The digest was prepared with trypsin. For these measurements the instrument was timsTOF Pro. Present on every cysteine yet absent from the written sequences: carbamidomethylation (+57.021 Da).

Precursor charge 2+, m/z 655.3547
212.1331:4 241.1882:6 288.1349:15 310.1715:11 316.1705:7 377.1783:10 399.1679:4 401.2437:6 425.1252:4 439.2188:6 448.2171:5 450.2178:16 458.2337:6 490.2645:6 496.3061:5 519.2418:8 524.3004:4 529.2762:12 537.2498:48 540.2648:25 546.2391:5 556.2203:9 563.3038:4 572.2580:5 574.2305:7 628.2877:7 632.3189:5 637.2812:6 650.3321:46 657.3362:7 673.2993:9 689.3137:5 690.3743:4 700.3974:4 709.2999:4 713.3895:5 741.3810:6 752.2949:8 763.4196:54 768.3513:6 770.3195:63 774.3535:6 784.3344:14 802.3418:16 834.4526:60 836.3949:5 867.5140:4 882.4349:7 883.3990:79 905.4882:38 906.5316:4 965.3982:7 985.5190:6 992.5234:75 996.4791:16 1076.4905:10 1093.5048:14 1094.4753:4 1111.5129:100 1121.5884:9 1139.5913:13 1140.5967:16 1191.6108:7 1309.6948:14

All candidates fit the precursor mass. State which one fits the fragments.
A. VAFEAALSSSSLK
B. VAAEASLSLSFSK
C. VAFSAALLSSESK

Result: C, VAFSAALLSSESK. Tally of matched b and y ions: 2 for A, 1 for B and 8 for C.

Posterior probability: 0.99
Fragment assignments: 377.1783 -> int(AFSA); 450.2178 -> y4; 458.2337 -> b5-H2O; 519.2418 -> y5-H2O; 529.2762 -> b6-H2O; 537.2498 -> y5; 632.3189 -> y6-H2O; 650.3321 -> y6; 763.4196 -> y7; 834.4526 -> y8; 905.4882 -> y9; 992.5234 -> y10; 1121.5884 -> y11-H2O; 1139.5913 -> y11; 1140.5967 -> y11+i; 1309.6948 -> precursor
Likely also present: SIDLLDDTEYK/2 at m/z 656.32, with 439.2188 -> y3; 540.2648 -> y4; 770.3195 -> y6; 883.3990 -> y7; 996.4791 -> y8; 1111.5129 -> y9